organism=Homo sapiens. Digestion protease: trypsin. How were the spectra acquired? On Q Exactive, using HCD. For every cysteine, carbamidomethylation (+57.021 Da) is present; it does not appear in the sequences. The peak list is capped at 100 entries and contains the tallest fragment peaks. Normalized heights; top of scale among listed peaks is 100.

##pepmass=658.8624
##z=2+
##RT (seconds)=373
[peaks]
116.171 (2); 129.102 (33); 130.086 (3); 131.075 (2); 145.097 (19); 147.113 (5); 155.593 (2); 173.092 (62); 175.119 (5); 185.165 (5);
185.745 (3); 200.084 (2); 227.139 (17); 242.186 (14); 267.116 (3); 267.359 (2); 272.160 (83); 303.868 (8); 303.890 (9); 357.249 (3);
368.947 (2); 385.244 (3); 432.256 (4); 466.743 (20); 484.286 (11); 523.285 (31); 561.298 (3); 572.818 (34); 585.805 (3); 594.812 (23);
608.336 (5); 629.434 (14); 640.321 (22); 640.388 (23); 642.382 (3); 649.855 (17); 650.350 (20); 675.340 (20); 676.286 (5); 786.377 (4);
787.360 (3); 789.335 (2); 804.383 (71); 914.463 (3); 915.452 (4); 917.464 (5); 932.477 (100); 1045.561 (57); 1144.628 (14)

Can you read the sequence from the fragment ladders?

The precursor ion at m/z 658.8624 carries charge 2+, so its neutral mass is 1315.710 Da.

The y series is read from the C-terminus and starts from water plus a proton (19.018):
y1 147.113: +128.095 = K
y3 432.256: +285.143 = a gap that could be E + R, or V + W
y4 561.298: +129.042 = E
y5 675.340: +114.042 = N
y6 804.383: +129.043 = E
y7 932.477: +128.094 = K
y8 1045.561: +113.084 = L/I
y9 1144.628: +99.067 = V
What is left from the last y ion to MH+: 172.09 = a gap that could be A + T

The b series goes from the N-terminus, and its starting value is a proton (1.007):
b2 173.092: +172.085 = a gap that could be A + T
b3 272.160: +99.068 = V
b4 385.244: +113.084 = L/I
b6 642.382: +257.138 = a gap that could be E + K, or R + T

The steps fix <172.085>VLKENE<285.143>K, where a mass stands for residues that they leave open. I and L are not distinguished.

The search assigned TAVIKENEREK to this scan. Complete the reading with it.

The gap of 172.085 is TA, calculated 172.085.
The gap of 285.143 is RE, calculated 285.144.
Peptide mass: 1315.710 Da (calculated).

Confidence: 99%
Fragment assignments: 147.113 y1, 432.256 y3, 561.298 y4, 675.340 y5, 804.383 y6, 932.477 y7, 466.743 y7++, 1045.561 y8, 523.285 y8++, 1144.628 y9, 572.818 y9++, 608.336 y10++, 173.092 b2, 272.160 b3, 385.244 b4, 642.382 b6, 585.805 b10++, 129.102 y1-H2O, 130.086 y1-NH3, 786.377 y6-H2O, 787.360 y6-NH3, 914.463 y7-H2O, 915.452 y7-NH3, 145.097 a2, 357.249 a4, 649.855 p-H2O++, 650.350 p-NH3++, 242.186 int(IK)